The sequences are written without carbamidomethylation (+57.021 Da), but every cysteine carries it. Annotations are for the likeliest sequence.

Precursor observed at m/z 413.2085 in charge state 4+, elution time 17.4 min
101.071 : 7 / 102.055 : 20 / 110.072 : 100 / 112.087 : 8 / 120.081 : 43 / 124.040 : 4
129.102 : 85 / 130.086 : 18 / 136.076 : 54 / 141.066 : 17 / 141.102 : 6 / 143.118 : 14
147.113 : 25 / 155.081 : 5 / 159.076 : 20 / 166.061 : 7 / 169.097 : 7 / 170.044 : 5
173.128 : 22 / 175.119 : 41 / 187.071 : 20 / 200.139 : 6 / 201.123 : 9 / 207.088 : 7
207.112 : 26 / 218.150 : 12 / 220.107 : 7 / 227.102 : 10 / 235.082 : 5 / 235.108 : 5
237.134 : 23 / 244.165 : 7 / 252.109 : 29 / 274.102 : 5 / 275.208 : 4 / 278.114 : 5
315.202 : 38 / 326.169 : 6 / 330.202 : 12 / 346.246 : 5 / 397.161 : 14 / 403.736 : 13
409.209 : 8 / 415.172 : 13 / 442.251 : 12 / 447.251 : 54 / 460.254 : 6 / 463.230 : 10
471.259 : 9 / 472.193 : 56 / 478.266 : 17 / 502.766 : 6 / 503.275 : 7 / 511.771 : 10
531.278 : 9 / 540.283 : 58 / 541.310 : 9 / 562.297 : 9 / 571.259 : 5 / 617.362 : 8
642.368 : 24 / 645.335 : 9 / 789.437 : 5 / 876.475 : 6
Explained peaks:
| m/z | ion |
|---|---|
| 175.12 | y1 |
| 330.20 | y5++ |
| 403.74 | y6++ |
| 447.25 | y7++ |
| 511.77 | y8++ |
| 540.28 | y9++ |
| 252.11 | b2 |
| 415.17 | b3 |
| 472.19 | b4 |
| 571.26 | b5 |
| 442.25 | y3-NH3 |
| 642.37 | y5-NH3 |
| 789.44 | y6-NH3 |
| 876.48 | y7-NH3 |
| 502.77 | y8-H2O++ |
| 531.28 | y9-H2O++ |
| 235.08 | b2-NH3 |
| 397.16 | b3-H2O |
| 159.08 | int GE-CO |
| 173.13 | int TV-CO |
| 187.07 | int GE |
| 201.12 | int TV |
| 207.11 | int SF-CO |
| 235.11 | int SF |
| 274.10 | int GES |
| 278.11 | int NY |
| 101.07 | imm(Q) |
| 102.06 | imm(E) |
| 110.07 | imm(H) |
| 112.09 | imm(R-NH3) |
| 120.08 | imm(F) |
| 136.08 | imm(Y) |
Match: HNYGVGESFTVQRR (99%)
PTMs: none | Calculated mass: 1648.8070 Da | Precursor error: -1.3 ppm | Bond coverage: 9 of 13

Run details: Material from Homo sapiens was analysed. Experimental condition: material: peripheral blood mononuclear cells; treatment: inflammatory stimulation plus dexamethasone; extract: cytoplasmic proteins. Digestion of the proteins employed trypsin. Fragmentation mode: HCD.